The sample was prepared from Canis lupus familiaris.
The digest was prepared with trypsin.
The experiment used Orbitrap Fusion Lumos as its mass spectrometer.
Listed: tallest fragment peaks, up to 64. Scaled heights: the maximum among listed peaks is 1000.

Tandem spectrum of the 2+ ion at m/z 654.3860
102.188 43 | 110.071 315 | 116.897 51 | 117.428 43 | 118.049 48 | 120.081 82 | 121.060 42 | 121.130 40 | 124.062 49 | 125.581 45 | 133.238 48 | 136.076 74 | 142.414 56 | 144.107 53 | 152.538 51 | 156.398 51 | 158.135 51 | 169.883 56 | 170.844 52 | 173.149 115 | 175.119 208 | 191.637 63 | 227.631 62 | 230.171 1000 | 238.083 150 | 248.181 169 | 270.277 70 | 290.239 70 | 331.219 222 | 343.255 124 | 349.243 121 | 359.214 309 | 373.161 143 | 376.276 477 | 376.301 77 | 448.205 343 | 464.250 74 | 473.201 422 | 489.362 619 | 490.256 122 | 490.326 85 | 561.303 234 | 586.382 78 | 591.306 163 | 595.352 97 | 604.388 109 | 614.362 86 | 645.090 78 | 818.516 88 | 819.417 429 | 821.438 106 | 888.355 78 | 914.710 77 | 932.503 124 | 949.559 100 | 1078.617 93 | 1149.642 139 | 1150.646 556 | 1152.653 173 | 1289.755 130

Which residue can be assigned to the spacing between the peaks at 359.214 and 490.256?
The distance between the peaks is 131.042, which fits the residue mass of methionine (M), 131.040.

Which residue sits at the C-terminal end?
Lysine (K).

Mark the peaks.
mz,ion
376.276,y(1) +K[TMT6plex]
489.362,y(2) +L
604.388,y(3) +D
818.516,y(5) +TL
949.559,y(6) +M
359.214,b(1) +[TMT6plex]-E
490.256,b(2) +M
591.306,b(3) +T
819.417,b(5) +LD
932.503,b(6) +L
586.382,y(3)-H2O
331.219,a(1)
230.171,tag ion

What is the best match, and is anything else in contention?
[TMT6plex]-EMTLDLK[TMT6plex] (confidence 0.99)